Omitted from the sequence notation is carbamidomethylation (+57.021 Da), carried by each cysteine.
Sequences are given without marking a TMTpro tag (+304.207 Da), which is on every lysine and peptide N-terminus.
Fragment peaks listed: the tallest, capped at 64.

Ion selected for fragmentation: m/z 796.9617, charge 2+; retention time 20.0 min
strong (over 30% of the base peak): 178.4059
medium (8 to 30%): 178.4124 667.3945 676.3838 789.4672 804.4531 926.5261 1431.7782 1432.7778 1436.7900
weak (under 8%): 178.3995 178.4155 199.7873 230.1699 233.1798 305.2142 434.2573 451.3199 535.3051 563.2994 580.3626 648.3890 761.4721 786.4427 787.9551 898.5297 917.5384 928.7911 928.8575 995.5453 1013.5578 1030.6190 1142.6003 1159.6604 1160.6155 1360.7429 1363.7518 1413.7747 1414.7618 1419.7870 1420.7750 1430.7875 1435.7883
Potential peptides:
- EELLHSEK - confident
Calculated mass: 1591.9067 Da; Mass error: +1.4 ppm; Share of listed intensity explained: 42%; Cleavages seen: 7 of 7; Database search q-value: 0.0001; Source protein: Probable ATP-dependent RNA helicase DDX56 (DDX56, Q9NY93); Protein positions: 452-459; Residues whose order the peaks leave open: none
Peak annotations:
305.2142 intact tag
434.2573 b1
451.3199 y1
535.3051 a2
563.2994 b2
580.3626 y2
648.3890 a3
667.3945 y3
676.3838 b3
761.4721 a4
786.4427 y4-H2O
787.9551 prec-H2O++
789.4672 b4
804.4531 y4
898.5297 a5
917.5384 y5
926.5261 b5
995.5453 b6-H2O
1013.5578 b6
1030.6190 y6
1142.6003 b7
1159.6604 y7

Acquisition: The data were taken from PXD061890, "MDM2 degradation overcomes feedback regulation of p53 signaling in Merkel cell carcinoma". Source species: Homo sapiens. Digestion protease: trypsin. Fragmentation by HCD; spectra measured on Orbitrap Fusion Lumos.